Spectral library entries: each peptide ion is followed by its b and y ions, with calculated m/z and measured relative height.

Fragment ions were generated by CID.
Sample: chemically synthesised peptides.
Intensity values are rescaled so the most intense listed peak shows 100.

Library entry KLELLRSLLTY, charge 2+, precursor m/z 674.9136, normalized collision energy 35
1) 242.186 [3.0] <b2>
2) 283.129 [17.0] <y2>
3) 371.229 [4.0] <b3>
4) 396.213 [3.0] <y3>
5) 420.769 [2.0] <b7 2+>
6) 433.261 [1.0] <y7 2+>
7) 477.311 [11.0] <b8 2+>
8) 484.313 [5.0] <b4>
9) 509.297 [1.0] <y4>
10) 533.853 [42.0] <b9 2+>
11) 584.377 [100.0] <b10 2+>
12) 596.329 [1.0] <y5>
13) 597.397 [8.0] <b5>
14) 610.866 [2.0] <y10 2+>
15) 752.430 [18.0] <y6>
16) 753.498 [16.0] <b6>
17) 840.530 [9.0] <b7>
18) 865.514 [20.0] <y7>
19) 953.614 [30.0] <b8>
20) 978.598 [20.0] <y8>
21) 1066.698 [48.0] <b9>
22) 1107.641 [39.0] <y9>
23) 1167.746 [3.0] <b10>
24) 1220.725 [30.0] <y10>

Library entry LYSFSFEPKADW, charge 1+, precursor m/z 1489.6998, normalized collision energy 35
1) 519.256 [2.0] <y4>
2) 598.287 [5.0] <b5>
3) 616.309 [53.0] <y5>
4) 745.356 [5.0] <b6>
5) 874.398 [6.0] <b7>
6) 892.420 [4.0] <y7>
7) 971.451 [2.0] <b8>
8) 979.452 [7.0] <y8>
9) 1099.546 [3.0] <b9>
10) 1126.520 [6.0] <y9>
11) 1170.583 [33.0] <b10>
12) 1213.552 [15.0] <y10>
13) 1285.610 [100.0] <b11>
14) 1376.616 [3.0] <y11>

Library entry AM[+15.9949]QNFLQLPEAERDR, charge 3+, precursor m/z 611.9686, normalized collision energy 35
1) 219.080 [3.0] <b2>
2) 347.138 [1.0] <b3>
3) 436.715 [7.0] <y7 2+>
4) 461.181 [1.0] <b4>
5) 493.257 [8.0] <y8 2+>
6) 557.286 [10.0] <y9 2+>
7) 687.362 [16.0] <y11 2+>
8) 744.384 [26.0] <y12 2+>
9) 772.880 [1.0] <b13 2+>
10) 808.413 [100.0] <y13 2+>
11) 830.393 [2.0] <b14 2+>

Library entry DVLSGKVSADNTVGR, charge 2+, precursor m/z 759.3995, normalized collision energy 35
1) 232.140 [1.3] <y2>
2) 328.187 [5.3] <b3>
3) 331.209 [1.3] <y3>
4) 393.721 [2.7] <b8 2+>
5) 410.201 [1.3] <y8 2+>
6) 415.219 [5.3] <b4>
7) 429.240 [4.0] <b9 2+>
8) 432.257 [4.0] <y4>
9) 472.240 [5.3] <b5>
10) 486.753 [4.0] <b10 2+>
11) 523.783 [6.7] <y10 2+>
12) 543.775 [2.7] <b11 2+>
13) 546.299 [56.0] <y5>
14) 552.294 [12.0] <y11 2+>
15) 594.299 [5.3] <b12 2+>
16) 595.810 [38.7] <y12 2+>
17) 600.335 [13.3] <b6>
18) 643.833 [8.0] <b13 2+>
19) 652.352 [56.0] <y13 2+>
20) 661.326 [24.0] <y6>
21) 672.344 [5.3] <b14 2+>
22) 699.404 [41.3] <b7>
23) 701.886 [42.7] <y14 2+>
24) 732.363 [34.7] <y7>
25) 786.436 [5.3] <b8>
26) 819.396 [100.0] <y8>
27) 857.473 [4.0] <b9>
28) 918.464 [81.3] <y9>
29) 972.500 [26.7] <b10>
30) 1046.559 [12.0] <y10>
31) 1086.543 [4.0] <b11>
32) 1103.580 [21.3] <y11>
33) 1187.590 [1.3] <b12>
34) 1190.612 [18.7] <y12>
35) 1286.659 [4.0] <b13>
36) 1303.696 [2.7] <y13>

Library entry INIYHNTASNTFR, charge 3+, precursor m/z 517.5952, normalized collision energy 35
1) 228.134 [36.0] <b2>
2) 269.143 [1.0] <y4 2+>
3) 312.659 [7.0] <y5 2+>
4) 322.187 [6.0] <y2>
5) 341.218 [9.0] <b3>
6) 348.177 [2.0] <y6 2+>
7) 378.195 [2.0] <b6 2+>
8) 398.701 [2.0] <y7 2+>
9) 423.235 [9.0] <y3>
10) 428.719 [13.0] <b7 2+>
11) 455.723 [28.0] <y8 2+>
12) 464.238 [28.0] <b8 2+>
13) 507.754 [4.0] <b9 2+>
14) 524.252 [4.0] <y9 2+>
15) 537.278 [15.0] <y4>
16) 564.775 [2.0] <b10 2+>
17) 605.784 [40.0] <y10 2+>
18) 615.299 [5.0] <b11 2+>
19) 624.310 [76.0] <y5>
20) 641.341 [2.0] <b5>
21) 662.326 [100.0] <y11 2+>
22) 695.347 [11.0] <y6>
23) 719.347 [70.0] <y12 2+>
24) 755.383 [1.0] <b6>
25) 796.395 [4.0] <y7>
26) 856.431 [2.0] <b7>
27) 910.438 [4.0] <y8>
28) 927.468 [5.0] <b8>

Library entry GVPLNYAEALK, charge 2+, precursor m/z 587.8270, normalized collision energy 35
1) 509.782 [100.0] <y9 2+>
2) 808.420 [2.0] <y7>
3) 1018.557 [5.0] <y9>
4) 1028.541 [3.0] <b10>

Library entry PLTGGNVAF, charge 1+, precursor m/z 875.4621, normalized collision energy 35
1) 312.192 [6.0] <b3>
2) 369.213 [3.0] <b4>
3) 426.235 [5.0] <b5>
4) 507.256 [2.0] <y5>
5) 540.278 [24.0] <b6>
6) 564.278 [2.0] <y6>
7) 639.346 [100.0] <b7>
8) 665.325 [25.0] <y7>
9) 710.383 [63.0] <b8>
10) 778.409 [2.0] <y8>

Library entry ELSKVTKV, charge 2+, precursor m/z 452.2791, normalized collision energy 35
1) 229.634 [4.0] <b4 2+>
2) 243.134 [14.0] <b2>
3) 246.181 [22.0] <y2>
4) 287.700 [3.0] <y5 2+>
5) 329.692 [15.0] <b6 2+>
6) 330.166 [6.0] <b3>
7) 331.216 [22.0] <y6 2+>
8) 347.229 [29.0] <y3>
9) 387.758 [30.0] <y7 2+>
10) 393.740 [100.0] <b7 2+>
11) 446.297 [22.0] <y4>
12) 458.261 [3.0] <b4>
13) 557.329 [9.0] <b5>
14) 574.392 [13.0] <y5>
15) 658.377 [10.0] <b6>
16) 661.424 [77.0] <y6>
17) 774.508 [4.0] <y7>
18) 786.472 [29.0] <b7>

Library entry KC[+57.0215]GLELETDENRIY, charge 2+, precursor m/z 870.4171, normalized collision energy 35
1) 289.133 [2.0] <b2>
2) 451.266 [3.0] <y3>
3) 455.717 [2.0] <y7 2+>
4) 459.238 [2.0] <b4>
5) 565.309 [20.0] <y4>
6) 576.780 [4.0] <y9 2+>
7) 588.281 [10.0] <b5>
8) 641.302 [4.0] <y10 2+>
9) 645.288 [4.0] <b11 2+>
10) 694.352 [24.0] <y5>
11) 697.844 [6.0] <y11 2+>
12) 701.365 [9.0] <b6>
13) 723.338 [32.0] <b12 2+>
14) 726.354 [2.0] <y12 2+>
15) 779.880 [100.0] <b13 2+>
16) 806.370 [27.0] <y13 2+>
17) 809.379 [13.0] <y6>
18) 830.408 [21.0] <b7>
19) 910.427 [28.0] <y7>
20) 931.455 [4.0] <b8>
21) 1039.469 [36.0] <y8>
22) 1046.482 [23.0] <b9>
23) 1152.553 [32.0] <y9>
24) 1175.525 [16.0] <b10>
25) 1281.596 [17.0] <y10>
26) 1289.568 [2.0] <b11>
27) 1394.680 [4.0] <y11>
28) 1445.669 [1.0] <b12>
29) 1451.701 [15.0] <y12>
30) 1611.732 [16.0] <y13>

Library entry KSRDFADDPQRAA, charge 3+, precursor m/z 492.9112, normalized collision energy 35
1) 244.135 [1.6] <b4 2+>
2) 271.656 [38.1] <y5 2+>
3) 317.193 [30.2] <y3>
4) 329.169 [4.8] <y6 2+>
5) 353.188 [4.8] <b6 2+>
6) 410.701 [30.2] <b7 2+>
7) 445.252 [12.7] <y4>
8) 468.215 [85.7] <b8 2+>
9) 487.262 [14.3] <b4>
10) 542.305 [100.0] <y5>
11) 631.300 [1.6] <y11 2+>
12) 657.331 [17.5] <y6>
13) 674.816 [19.0] <y12 2+>
14) 694.339 [3.2] <b12 2+>
15) 705.368 [3.2] <b6>
16) 772.358 [7.9] <y7>
17) 820.395 [1.6] <b7>
18) 935.422 [4.8] <b8>
19) 990.464 [3.2] <y9>

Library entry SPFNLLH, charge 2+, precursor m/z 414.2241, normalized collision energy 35
1) 156.077 [18.0] <y1>
2) 185.092 [17.0] <b2>
3) 269.161 [7.0] <y2>
4) 322.182 [30.0] <y5 2+>
5) 332.160 [8.0] <b3>
6) 370.708 [100.0] <y6 2+>
7) 382.245 [16.0] <y3>
8) 446.203 [3.0] <b4>
9) 496.288 [27.0] <y4>
10) 559.287 [4.0] <b5>
11) 643.356 [59.0] <y5>
12) 672.372 [8.0] <b6>
13) 740.409 [2.0] <y6>

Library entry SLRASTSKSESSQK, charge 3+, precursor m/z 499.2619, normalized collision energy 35
1) 147.113 [3.1] <y1>
2) 201.123 [2.0] <b2>
3) 258.150 [5.1] <b5 2+>
4) 275.171 [2.0] <y2>
5) 333.159 [5.1] <y6 2+>
6) 357.224 [7.1] <b3>
7) 362.203 [4.1] <y3>
8) 397.206 [12.2] <y7 2+>
9) 416.238 [7.1] <b8 2+>
10) 428.262 [6.1] <b4>
11) 440.722 [7.1] <y8 2+>
12) 449.235 [28.6] <y4>
13) 459.754 [17.3] <b9 2+>
14) 491.246 [9.2] <y9 2+>
15) 515.294 [15.3] <b5>
16) 524.275 [14.3] <b10 2+>
17) 534.762 [2.0] <y10 2+>
18) 567.791 [6.1] <b11 2+>
19) 570.281 [7.1] <y11 2+>
20) 578.278 [21.4] <y5>
21) 611.307 [10.2] <b12 2+>
22) 616.341 [25.5] <b6>
23) 648.331 [23.5] <y12 2+>
24) 665.310 [100.0] <y6>
25) 675.336 [29.6] <b13 2+>
26) 703.373 [60.2] <b7>
27) 704.873 [22.4] <y13 2+>
28) 793.405 [6.1] <y7>
29) 831.468 [15.3] <b8>
30) 880.437 [2.0] <y8>
31) 918.500 [2.0] <b9>

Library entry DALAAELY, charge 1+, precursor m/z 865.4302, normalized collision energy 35
1) 300.155 [1.0] <b3>
2) 371.193 [2.0] <b4>
3) 424.208 [1.0] <y3>
4) 442.230 [4.0] <b5>
5) 495.245 [1.0] <y4>
6) 566.282 [2.0] <y5>
7) 571.272 [28.0] <b6>
8) 679.366 [2.0] <y6>
9) 684.356 [100.0] <b7>

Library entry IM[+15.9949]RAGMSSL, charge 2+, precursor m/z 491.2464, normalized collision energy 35
1) 219.134 [47.3] <y2>
2) 261.127 [12.9] <b2>
3) 306.166 [28.0] <y3>
4) 338.667 [5.4] <b6 2+>
5) 361.187 [3.2] <y7 2+>
6) 382.183 [14.0] <b7 2+>
7) 417.228 [66.7] <b3>
8) 425.699 [81.7] <b8 2+>
9) 434.704 [21.5] <y8 2+>
10) 437.206 [8.6] <y4>
11) 545.286 [15.1] <b5>
12) 565.265 [15.1] <y6>
13) 676.327 [100.0] <b6>
14) 721.366 [53.8] <y7>
15) 763.359 [72.0] <b7>
16) 850.391 [32.3] <b8>
17) 868.402 [22.6] <y8>